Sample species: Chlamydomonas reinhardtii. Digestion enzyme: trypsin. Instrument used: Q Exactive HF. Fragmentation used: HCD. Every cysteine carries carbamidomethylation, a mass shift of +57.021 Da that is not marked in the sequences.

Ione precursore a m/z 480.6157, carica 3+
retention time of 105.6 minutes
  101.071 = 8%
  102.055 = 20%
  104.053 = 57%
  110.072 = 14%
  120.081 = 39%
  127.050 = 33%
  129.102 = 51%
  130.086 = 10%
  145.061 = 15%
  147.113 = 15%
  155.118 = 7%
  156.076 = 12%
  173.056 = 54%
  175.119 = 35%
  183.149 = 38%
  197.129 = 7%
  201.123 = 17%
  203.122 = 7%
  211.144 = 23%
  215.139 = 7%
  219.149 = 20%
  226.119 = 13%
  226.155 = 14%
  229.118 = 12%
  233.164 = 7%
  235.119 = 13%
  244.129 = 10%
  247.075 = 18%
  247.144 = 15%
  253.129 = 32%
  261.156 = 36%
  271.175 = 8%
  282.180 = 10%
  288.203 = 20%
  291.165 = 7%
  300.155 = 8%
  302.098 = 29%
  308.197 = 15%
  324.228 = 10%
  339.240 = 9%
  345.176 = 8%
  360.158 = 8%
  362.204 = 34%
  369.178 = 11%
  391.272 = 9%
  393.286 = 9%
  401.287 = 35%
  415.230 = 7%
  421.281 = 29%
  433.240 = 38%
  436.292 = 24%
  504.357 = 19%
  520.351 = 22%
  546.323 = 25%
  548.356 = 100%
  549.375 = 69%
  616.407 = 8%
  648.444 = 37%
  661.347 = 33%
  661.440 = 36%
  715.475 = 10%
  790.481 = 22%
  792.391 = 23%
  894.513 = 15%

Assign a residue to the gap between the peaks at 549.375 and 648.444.
The gap is 99.069, which matches valine (V), residue mass 99.068.

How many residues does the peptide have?
13 residues.

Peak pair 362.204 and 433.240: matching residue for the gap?
With a residue mass of 71.037, alanine (A) matches the gap of 71.036.

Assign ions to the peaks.
imm(M) = 104.053, y1-H2O = 129.102, y1-NH3 = 130.086, y1 = 147.113, b2 = 226.155, y2-NH3 = 244.129, y2 = 261.156, DLA internal = 300.155, PPL internal = 308.197, PLL internal = 324.228, y3-NH3 = 345.176, MDL internal = 360.158, y3 = 362.204, y4-H2O = 415.230, PPLL internal = 421.281, y4 = 433.240, b4 = 436.292, PPLLV internal = 520.351, y5 = 546.323, b5 = 549.375, b6 = 648.444, y6 = 661.347, y7 = 792.391, b8 = 894.513

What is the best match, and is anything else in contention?
KPPLLVMDLATNK, probability 99%

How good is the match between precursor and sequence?
A theoretical m/z of 480.6145 puts the error at +2.4 ppm.

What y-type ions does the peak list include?
y1, y2, y3, y4, y5, y6 and y7.

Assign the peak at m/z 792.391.
You are looking at y7 at m/z 792.391, which corresponds to the last 7 residues (MDLATNK), charge 1+.